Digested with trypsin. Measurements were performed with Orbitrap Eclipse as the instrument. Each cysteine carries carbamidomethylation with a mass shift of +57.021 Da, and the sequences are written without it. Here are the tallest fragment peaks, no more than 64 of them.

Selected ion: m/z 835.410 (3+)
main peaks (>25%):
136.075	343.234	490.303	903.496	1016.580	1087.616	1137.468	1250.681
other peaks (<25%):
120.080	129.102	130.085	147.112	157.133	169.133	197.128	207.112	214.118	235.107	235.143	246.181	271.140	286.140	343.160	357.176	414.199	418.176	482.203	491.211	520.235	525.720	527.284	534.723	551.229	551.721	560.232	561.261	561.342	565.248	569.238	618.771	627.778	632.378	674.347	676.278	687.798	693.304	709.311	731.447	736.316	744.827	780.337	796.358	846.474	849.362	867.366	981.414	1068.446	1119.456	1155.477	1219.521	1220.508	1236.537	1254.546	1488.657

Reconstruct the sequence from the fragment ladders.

The uncharged mass of the precursor at m/z 835.410 (3+) is 2503.208 Da.

y ions: C-terminus first, starting mass water plus a proton (19.018):
y1 147.112: +128.094 = K
y2 246.181: +99.069 = V
y3 343.234: +97.053 = P
y4 490.303: +147.069 = F
y5 561.342: +71.039 = A
y6 632.378: +71.036 = A
y7 731.447: +99.069 = V
y8 846.474: +115.027 = D
y9 903.496: +57.022 = G
y10 1016.580: +113.084 = L/I
y11 1087.616: +71.036 = A
y12 1250.681: +163.065 = Y
Step from the last y ion to MH+: 1253.53 = residues left unassigned

The b series is read from the N-terminus and starts from a proton (1.007):
b2 214.118: +213.111 = a gap consistent with G + R, or N + V
b3 271.140: +57.022 = G
b4 418.176: +147.036 = M(+15.99)
b5 565.248: +147.072 = F
b6 693.304: +128.056 = Q
b7 780.337: +87.033 = S
b8 867.366: +87.029 = S
b9 981.414: +114.048 = N
b10 1068.446: +87.032 = S
b11 1155.477: +87.031 = S
b12 1254.546: +99.069 = V
b14 1488.657: +234.111 = a gap consistent with A + Y, or F + S, or H + P

Partial sequence: <213.111>GM(+15.99)FQSSNSSVYALGDVAAFPVK. Mass does not tell L from I, so L stands for either.

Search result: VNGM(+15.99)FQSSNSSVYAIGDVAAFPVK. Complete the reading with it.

The gap of 213.111 is VN, calculated 213.111.
Calculated mass 2503.205 Da; observed 2503.208 Da.

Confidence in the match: 99%
Explained peaks:
120.080 → immonium F
129.102 → y1-H2O
130.085 → y1-NH3
136.075 → immonium Y
147.112 → y1
169.133 → internal-PV-CO
197.128 → internal-PV
207.112 → internal-YA-CO
214.118 → b2
235.107 → internal-YA
246.181 → y2
271.140 → b3
286.140 → internal-IGD
343.160 → internal-GDVA
343.234 → y3
357.176 → internal-AIGD
418.176 → b4
490.303 → y4
561.342 → y5
565.248 → b5
632.378 → y6
676.278 → b6-NH3
693.304 → b6
731.447 → y7
780.337 → b7
846.474 → y8
849.362 → b8-H2O
867.366 → b8
903.496 → y9
981.414 → b9
1016.580 → y10
1068.446 → b10
1087.616 → y11
1137.468 → b11-H2O
1155.477 → b11
1236.537 → b12-H2O
1250.681 → y12
1254.546 → b12
1488.657 → b14